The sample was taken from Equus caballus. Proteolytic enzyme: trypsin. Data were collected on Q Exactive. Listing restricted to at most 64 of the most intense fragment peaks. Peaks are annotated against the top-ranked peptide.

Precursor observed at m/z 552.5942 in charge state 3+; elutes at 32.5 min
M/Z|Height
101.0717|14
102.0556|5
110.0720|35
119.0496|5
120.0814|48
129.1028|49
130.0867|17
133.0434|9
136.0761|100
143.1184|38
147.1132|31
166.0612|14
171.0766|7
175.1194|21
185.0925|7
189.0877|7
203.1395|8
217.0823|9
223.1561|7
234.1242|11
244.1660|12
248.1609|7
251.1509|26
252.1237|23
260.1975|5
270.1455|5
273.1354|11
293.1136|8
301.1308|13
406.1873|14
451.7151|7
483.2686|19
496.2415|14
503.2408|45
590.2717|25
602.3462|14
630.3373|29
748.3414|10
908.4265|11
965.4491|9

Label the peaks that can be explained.
175.1194 [y1 +R] | 406.1873 [y3 +C[+57.0215]A] | 503.2408 [y4 +P] | 252.1237 [y4^2] | 590.2717 [y5 +S] | 748.3414 [y7 +GT] | 483.2686 [b4] | 630.3373 [b5 +F] | 908.4265 [b7 +YD] | 965.4491 [b8 +G] | 602.3462 [a5] | 171.0766 [int. TS-18] | 185.0925 [int. SP] | 189.0877 [int. TS] | 101.0717 [immonium Q] | 120.0814 [immonium F] | 133.0434 [immonium C(cam)] | 136.0761 [immonium Y]

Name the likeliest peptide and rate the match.
RPQTFYDGTSPC[+57.0215]AR
Confidence: 0.99

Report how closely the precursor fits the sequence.
+5.2 ppm, based on a calculated m/z of 552.5913.

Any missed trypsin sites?
No missed cleavages.